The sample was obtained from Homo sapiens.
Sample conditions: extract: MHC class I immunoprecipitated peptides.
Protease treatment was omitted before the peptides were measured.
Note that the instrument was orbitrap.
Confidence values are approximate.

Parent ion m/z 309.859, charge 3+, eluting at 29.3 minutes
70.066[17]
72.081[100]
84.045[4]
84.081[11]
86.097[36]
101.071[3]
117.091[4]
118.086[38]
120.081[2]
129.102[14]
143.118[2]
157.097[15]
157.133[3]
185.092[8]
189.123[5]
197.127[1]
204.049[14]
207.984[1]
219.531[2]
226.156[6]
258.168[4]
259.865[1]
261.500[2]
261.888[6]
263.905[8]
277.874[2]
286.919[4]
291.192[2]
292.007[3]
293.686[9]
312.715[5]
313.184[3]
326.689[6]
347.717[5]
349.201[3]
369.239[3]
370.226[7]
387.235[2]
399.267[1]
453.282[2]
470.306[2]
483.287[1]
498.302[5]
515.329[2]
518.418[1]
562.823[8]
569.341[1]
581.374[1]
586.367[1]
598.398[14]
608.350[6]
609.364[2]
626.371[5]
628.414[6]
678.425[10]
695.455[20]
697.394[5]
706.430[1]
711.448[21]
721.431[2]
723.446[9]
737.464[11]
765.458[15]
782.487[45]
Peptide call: SPKGKQLAV (99%)
Modified residues: none; Molecular formula: C41H74N12O12; Calculated mass: 926.5549 Da; Share of listed intensity explained: 48%; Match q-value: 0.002; Protein match: Nuclear pore complex protein Nup214 (NUP214, P35658); Organism: Homo sapiens; Measured neutral mass: 926.555 Da
Labelled peaks:
118.086 → y1
189.123 → y2
185.092 → b2
313.184 → b3
157.097 → b3++
498.302 → b5
370.226 → b7++
608.350 → b6-H2O
721.431 → b7-H2O
470.306 → a5
226.156 → int. PK
70.066 → P immonium
72.081 → V immonium
84.045 → Q-NH3 immonium
84.081 → K-NH3 immonium
86.097 → L/I immonium
101.071 → Q immonium